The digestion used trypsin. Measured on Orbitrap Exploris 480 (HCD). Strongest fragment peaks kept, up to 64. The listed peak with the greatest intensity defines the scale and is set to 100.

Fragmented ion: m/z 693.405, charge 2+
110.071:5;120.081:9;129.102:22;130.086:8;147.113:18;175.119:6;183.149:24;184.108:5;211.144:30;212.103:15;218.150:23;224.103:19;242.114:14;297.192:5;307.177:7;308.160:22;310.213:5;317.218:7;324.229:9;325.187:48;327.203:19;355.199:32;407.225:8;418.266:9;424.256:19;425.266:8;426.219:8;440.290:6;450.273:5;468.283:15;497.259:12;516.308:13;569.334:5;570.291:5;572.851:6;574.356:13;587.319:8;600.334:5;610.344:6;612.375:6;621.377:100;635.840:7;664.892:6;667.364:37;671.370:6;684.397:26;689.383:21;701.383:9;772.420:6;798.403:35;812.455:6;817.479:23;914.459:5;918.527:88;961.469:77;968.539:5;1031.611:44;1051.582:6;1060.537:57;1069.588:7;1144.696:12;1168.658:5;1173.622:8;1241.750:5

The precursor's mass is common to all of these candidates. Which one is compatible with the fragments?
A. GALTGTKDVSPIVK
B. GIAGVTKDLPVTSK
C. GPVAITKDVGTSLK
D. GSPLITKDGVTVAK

GSPLITKDGVTVAK, choice D. Counting the matched b and y ions gives 2 for A, 2 for B, 4 for C and 23 for D.

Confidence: very strong
Assignments: 129.102: y1-H2O; 130.086: y1-NH3; 147.113: y1; 183.149: PL-CO internal; 211.144: PL internal; 218.150: y2; 224.103: b3-H2O; 242.114: b3; 317.218: y3; 324.229: PLI internal; 327.203: a4; 355.199: b4; 418.266: y4; 440.290: a5; 450.273: b5-H2O; 468.283: b5; 516.308: y10++; 569.334: b6; 572.851: y11++; 574.356: y6; 612.375: y12-H2O++; 621.377: y12++; 664.892: y13++; 671.370: y7-H2O; 684.397: precursor-H2O++; 689.383: y7; 812.455: b8; 817.479: y8; 918.527: y9; 968.539: b10; 1031.611: y10; 1051.582: b11-H2O; 1069.588: b11; 1144.696: y11; 1168.658: b12; 1241.750: y12